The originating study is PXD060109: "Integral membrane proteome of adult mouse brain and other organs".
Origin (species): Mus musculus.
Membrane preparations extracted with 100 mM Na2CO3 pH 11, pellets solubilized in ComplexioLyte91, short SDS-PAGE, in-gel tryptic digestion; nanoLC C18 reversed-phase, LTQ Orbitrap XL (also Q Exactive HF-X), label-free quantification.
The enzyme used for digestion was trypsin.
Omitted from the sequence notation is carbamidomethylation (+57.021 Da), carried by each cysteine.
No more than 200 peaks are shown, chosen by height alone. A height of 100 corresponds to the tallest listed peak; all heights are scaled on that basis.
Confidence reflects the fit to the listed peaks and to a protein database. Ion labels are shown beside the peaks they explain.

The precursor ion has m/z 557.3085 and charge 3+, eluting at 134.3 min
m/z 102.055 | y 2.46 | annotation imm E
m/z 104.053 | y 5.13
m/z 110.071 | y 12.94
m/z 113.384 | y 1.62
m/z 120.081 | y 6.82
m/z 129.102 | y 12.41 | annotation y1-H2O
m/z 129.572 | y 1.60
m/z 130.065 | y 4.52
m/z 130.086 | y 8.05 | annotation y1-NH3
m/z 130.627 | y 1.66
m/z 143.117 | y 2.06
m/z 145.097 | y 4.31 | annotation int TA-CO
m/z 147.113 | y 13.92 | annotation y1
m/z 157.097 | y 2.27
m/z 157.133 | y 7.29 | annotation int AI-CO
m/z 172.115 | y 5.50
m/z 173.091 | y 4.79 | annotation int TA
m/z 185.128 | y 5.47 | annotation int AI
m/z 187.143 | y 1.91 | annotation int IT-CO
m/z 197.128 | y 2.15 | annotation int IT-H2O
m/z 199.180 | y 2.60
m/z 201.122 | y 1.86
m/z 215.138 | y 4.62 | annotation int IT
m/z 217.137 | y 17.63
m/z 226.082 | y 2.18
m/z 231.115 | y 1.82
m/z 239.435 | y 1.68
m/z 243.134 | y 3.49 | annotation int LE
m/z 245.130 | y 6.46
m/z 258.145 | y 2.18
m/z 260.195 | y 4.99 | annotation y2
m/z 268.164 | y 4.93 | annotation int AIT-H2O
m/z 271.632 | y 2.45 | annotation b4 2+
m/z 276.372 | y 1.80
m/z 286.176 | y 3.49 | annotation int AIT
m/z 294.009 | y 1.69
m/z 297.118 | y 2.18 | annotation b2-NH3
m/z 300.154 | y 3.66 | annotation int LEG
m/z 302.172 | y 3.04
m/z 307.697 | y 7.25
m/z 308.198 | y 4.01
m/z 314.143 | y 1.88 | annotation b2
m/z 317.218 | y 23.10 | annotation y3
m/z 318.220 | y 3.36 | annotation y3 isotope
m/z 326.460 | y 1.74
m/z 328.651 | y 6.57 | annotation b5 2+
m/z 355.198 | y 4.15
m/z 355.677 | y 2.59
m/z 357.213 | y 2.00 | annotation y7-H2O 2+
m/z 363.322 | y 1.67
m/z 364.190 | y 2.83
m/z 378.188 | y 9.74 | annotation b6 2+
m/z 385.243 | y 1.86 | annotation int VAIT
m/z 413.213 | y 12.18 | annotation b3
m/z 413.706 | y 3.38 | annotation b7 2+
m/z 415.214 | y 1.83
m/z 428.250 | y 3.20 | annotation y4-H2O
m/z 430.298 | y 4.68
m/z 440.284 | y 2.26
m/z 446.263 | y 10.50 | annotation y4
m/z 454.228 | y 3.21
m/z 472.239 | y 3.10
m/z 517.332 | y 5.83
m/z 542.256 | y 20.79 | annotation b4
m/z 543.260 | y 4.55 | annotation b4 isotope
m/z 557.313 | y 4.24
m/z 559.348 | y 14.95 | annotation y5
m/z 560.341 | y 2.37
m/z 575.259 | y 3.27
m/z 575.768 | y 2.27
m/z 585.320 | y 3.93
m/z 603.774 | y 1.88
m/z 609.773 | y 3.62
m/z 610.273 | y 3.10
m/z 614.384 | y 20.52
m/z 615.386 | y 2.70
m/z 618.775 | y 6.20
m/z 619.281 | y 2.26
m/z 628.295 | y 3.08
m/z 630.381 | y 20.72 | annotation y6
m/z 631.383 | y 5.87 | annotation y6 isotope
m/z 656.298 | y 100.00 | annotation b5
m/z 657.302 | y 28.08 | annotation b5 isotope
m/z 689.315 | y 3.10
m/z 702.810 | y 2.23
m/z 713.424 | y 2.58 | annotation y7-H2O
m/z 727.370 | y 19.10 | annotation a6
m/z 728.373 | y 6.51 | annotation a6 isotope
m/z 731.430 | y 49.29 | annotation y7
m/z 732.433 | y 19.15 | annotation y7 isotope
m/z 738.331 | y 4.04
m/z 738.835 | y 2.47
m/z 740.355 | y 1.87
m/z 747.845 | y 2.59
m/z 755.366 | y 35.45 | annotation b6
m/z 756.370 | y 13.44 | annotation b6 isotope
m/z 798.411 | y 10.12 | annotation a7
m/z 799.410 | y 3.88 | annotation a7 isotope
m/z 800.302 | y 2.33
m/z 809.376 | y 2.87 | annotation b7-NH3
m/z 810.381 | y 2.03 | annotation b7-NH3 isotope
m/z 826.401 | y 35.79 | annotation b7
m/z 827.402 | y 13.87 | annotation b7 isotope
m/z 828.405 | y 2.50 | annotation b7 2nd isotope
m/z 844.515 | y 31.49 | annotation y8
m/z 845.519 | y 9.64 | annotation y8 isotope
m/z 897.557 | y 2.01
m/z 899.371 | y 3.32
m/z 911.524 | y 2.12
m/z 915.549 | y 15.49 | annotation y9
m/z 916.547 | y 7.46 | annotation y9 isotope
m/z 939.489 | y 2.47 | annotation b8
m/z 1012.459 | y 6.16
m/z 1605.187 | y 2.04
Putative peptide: [Formyl]-REVENVAITALEGLK
Confidence: 85%
Runners-up: something unlisted, probability 15%
Theoretical neutral mass: 1668.9046 Da
Mass error: -0.6 ppm
Share of listed intensity explained: 74%
Bond coverage: 13 of 14
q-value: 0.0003
Source protein: Creatine kinase S-type, mitochondrial (Ckmt2, Q6P8J7)
Taxon: Mus musculus
Precursor neutral mass: 1668.904 Da
Residues whose order the peaks leave open: R1-E2